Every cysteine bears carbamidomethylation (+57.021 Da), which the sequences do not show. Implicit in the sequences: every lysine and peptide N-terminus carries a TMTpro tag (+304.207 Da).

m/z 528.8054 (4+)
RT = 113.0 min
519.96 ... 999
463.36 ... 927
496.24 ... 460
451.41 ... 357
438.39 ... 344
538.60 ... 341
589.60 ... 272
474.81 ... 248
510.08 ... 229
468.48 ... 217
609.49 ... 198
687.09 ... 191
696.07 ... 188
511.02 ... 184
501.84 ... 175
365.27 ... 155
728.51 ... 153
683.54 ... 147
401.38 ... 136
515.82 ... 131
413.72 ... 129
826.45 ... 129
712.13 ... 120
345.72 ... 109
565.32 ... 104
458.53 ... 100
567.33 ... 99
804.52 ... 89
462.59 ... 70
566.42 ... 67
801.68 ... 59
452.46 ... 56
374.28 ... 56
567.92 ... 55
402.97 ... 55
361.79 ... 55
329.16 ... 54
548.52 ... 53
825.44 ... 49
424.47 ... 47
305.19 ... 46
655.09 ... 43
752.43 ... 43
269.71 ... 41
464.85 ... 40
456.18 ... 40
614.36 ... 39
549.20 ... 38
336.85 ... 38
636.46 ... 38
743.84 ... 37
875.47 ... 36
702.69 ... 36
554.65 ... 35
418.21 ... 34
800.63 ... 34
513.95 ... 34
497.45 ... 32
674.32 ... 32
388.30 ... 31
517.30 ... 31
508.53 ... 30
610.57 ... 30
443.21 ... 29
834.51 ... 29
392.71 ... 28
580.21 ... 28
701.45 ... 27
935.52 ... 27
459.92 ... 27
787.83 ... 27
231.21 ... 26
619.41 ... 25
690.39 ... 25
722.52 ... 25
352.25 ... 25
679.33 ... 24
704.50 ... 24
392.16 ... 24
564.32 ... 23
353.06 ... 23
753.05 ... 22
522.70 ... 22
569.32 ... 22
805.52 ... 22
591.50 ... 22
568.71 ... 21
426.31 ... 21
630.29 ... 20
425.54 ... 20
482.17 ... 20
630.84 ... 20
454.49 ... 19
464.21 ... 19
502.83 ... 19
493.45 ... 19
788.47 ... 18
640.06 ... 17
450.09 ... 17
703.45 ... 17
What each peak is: 451.41 y1 +K, 538.60 y2 +S, 609.49 y3 +A, 722.52 y4 +L, 683.54 y10++, 712.13 y11++ +G, 804.52 b6, 468.48 b7++ +M, 696.07 b11++, 687.09 b11-H2O++, 589.60 y8++ or b3, 452.46 y1 isotope, 610.57 y3 isotope, 805.52 b6 isotope
Match: IGNTGGMLDNILASK (secure)
PTMs: only the fixed ones; Monoisotopic mass: 2111.1906 Da; Matched intensity: 24%; Bond coverage: 8 of 14; Protein's organism: Mus musculus; Precursor neutral mass: 2111.192 Da; Residues whose order the peaks leave open: I1-T4, L8-I11

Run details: The sample is from Mus musculus. Experimental condition: material: retina; mixed conditions: nine mouse strains at 4, 12 and 18 months, both sexes, plus pooled carrier channel. Protein digestion was performed with trypsin. Tandem mass spectra were obtained on Orbitrap Eclipse by means of CID fragmentation. Fragments were measured at unit resolution, so match them within 0.5 m/z.